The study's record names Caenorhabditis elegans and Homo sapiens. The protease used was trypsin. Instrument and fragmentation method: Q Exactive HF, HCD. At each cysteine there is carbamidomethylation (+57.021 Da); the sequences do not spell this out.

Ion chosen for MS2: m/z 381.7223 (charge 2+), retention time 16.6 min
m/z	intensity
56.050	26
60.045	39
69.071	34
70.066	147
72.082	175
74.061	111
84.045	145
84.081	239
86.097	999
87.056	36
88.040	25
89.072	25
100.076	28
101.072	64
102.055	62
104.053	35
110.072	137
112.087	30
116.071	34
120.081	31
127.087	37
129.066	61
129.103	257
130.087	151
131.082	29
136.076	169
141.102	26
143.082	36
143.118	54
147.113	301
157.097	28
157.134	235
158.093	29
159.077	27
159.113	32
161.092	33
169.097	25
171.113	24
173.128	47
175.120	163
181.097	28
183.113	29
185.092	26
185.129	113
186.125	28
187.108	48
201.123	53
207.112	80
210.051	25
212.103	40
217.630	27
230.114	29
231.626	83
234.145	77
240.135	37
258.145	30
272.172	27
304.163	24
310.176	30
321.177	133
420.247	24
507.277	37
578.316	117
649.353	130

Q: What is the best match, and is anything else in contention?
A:
- IAASVSSK (confidence 99%)

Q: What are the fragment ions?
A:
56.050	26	?
60.045	39	imm S
69.071	34	?
70.066	147	?
72.082	175	imm V
74.061	111	?
84.045	145	?
84.081	239	imm K-NH3
86.097	999	imm L/I
87.056	36	?
88.040	25	?
89.072	25	?
100.076	28	?
101.072	64	?
102.055	62	?
104.053	35	?
110.072	137	?
112.087	30	?
116.071	34	?
120.081	31	?
127.087	37	?
129.066	61	?
129.103	257	y1-H2O+
130.087	151	y1-NH3+
131.082	29	internal AS-CO
136.076	169	?
141.102	26	?
143.082	36	internal AA
143.118	54	?
147.113	301	y1+
157.097	28	?
157.134	235	a2+
158.093	29	?
159.077	27	internal AS
159.113	32	internal SV-CO
161.092	33	?
169.097	25	internal SV-H2O
171.113	24	?
173.128	47	?
175.120	163	?
181.097	28	?
183.113	29	?
185.092	26	?
185.129	113	b2+
186.125	28	?
187.108	48	internal SV
201.123	53	?
207.112	80	?
210.051	25	?
212.103	40	internal AAS-H2O
217.630	27	?
230.114	29	internal AAS
231.626	83	?
234.145	77	y2+
240.135	37	internal ASV-H2O
258.145	30	internal ASV
272.172	27	?
304.163	24	?
310.176	30	?
321.177	133	y3+
420.247	24	y4+
507.277	37	y5+
578.316	117	y6+
649.353	130	y7+